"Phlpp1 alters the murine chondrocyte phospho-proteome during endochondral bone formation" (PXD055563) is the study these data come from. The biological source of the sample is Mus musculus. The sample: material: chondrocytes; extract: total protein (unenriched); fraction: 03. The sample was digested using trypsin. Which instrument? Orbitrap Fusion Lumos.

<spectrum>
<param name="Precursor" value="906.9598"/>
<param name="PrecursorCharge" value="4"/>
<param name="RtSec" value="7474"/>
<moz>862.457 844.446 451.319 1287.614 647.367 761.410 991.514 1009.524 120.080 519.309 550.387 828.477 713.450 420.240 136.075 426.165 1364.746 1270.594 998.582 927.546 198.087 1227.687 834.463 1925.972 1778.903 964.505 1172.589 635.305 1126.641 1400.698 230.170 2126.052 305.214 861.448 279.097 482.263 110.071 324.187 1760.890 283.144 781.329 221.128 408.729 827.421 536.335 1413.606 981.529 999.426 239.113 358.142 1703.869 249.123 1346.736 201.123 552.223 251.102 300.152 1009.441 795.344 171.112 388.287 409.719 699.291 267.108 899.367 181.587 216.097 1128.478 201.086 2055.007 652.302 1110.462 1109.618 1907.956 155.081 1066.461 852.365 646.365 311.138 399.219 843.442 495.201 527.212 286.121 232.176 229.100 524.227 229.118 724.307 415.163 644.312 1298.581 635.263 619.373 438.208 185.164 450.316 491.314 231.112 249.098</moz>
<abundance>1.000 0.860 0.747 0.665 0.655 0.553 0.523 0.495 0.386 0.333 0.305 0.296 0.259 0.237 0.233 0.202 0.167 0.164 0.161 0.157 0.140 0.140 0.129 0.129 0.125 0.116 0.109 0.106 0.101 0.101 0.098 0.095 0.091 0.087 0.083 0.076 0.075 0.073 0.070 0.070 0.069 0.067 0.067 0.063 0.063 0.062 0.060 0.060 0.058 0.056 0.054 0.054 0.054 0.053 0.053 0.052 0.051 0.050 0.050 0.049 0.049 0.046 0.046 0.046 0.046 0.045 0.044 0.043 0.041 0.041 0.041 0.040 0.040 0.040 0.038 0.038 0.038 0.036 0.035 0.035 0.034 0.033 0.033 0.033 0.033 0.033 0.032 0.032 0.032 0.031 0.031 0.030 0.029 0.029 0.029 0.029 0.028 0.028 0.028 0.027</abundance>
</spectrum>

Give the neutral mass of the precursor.
3623.810 Da. Working: subtract the proton mass 1.00728 from the m/z, then multiply by 4.

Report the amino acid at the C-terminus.
K (lysine).

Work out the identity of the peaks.
y1 +K(tmtpro) at 451.32, y2 +V at 550.39, y3 +Y at 713.45, y4 +D at 828.48, y5 +V at 927.55, y6 +A at 998.58, y7 +Q at 1126.64, y8 +T at 1227.69, y9 +H at 1364.75, y12^2+ +PME at 861.45, y13 +G at 1778.90, y14 +F at 1925.97, y15 +E at 2055.01, y16 +A at 2126.05, b1 +(tmtpro)-D at 420.24, b2 +V at 519.31, b3 +Q at 647.37, b4 +N at 761.41, b5 +T at 862.46, b6 +F at 1009.52, b7 +Y at 1172.59, b8 +D at 1287.61, b9 +I at 1400.70, y7-NH3 at 1109.62, y9-H2O at 1346.74, y12-H2O at 1703.87, y13-H2O at 1760.89, y14-H2O at 1907.96, b5-H2O at 844.45, b6-H2O at 991.51, b8-NH3 at 1270.59, a2 at 491.31, a3 at 619.37, a5 at 834.46, a6 at 981.53, int(GP) at 155.08, int(VA) at 171.11, int(NT-H2O) at 198.09, int(AE) at 201.09, int(DI-CO) at 201.12, int(NT) at 216.10, int(TF-CO) at 221.13, int(PM) at 229.10, int(DI) at 229.12, int(TF-H2O) at 231.11, int(HT) at 239.11, int(EH-H2O) at 249.10, int(TF) at 249.12, int(YD-CO) at 251.10, int(EH) at 267.11, int(YD) at 279.10, int(FY-CO) at 283.14, int(GPM) at 286.12, int(FY) at 311.14, int(PME) at 358.14, int(GPME) at 415.16, int(FYD) at 426.17, int(HTQA) at 438.21, int(PMEH) at 495.20, int(TFYD) at 527.21, int(PMEHTQ) at 724.31, imm(H) at 110.07, imm(F) at 120.08, imm(Y) at 136.08, tag ion at 305.21

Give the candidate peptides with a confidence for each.
(tmtpro)-DVQNTFYDIVAEFGPMEHTQAVDYVK(tmtpro)
Probability: 99%

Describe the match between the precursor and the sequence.
Using the theoretical m/z of 906.9599, one obtains an error of -0.1 ppm.

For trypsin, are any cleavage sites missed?
None present.